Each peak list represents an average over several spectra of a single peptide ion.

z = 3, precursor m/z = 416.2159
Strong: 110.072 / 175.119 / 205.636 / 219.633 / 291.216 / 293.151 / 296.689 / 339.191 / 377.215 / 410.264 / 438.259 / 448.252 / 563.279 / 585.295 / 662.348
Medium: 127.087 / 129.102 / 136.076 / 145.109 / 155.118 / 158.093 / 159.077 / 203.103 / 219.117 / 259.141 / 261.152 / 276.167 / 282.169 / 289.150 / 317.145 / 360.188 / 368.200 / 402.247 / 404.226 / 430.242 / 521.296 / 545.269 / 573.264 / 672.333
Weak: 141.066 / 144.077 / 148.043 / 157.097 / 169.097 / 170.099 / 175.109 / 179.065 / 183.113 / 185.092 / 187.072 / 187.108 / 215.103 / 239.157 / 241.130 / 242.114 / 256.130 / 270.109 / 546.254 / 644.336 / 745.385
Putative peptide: (+144.10)-HGVM(+15.99)VDATTR
Certainty: near certain
Monoisotopic mass: 1245.6258 Da | Explained intensity: 74% | Backbone bonds with an ion: 9 of 9
What each peak is:
immonium H	110.072
GV-CO internal	129.102
tag ion	145.109
GV internal	157.097
y1-NH3	158.093
DA-CO internal	159.077
b2++	170.099
TT-CO internal	175.109
y1	175.119
TT-H2O internal	185.092
DA internal	187.072
VD-CO internal	187.108
TT internal	203.103
VD internal	215.103
b3++	219.633
y2-NH3	259.141
y2	276.167
b1	282.169
b4++	293.151
b2	339.191
y3-NH3	360.188
y3	377.215
a3	410.264
y4-H2O	430.242
b3	438.259
y4	448.252
b4-CH4SO	521.296
y5-H2O	545.269
y5-NH3	546.254
y5	563.279
b4	585.295
y6-H2O	644.336
y6	662.348
y7-CH4SO	745.385

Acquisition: The sample was prepared from Plasmodium falciparum. Note that fragmentation was by HCD.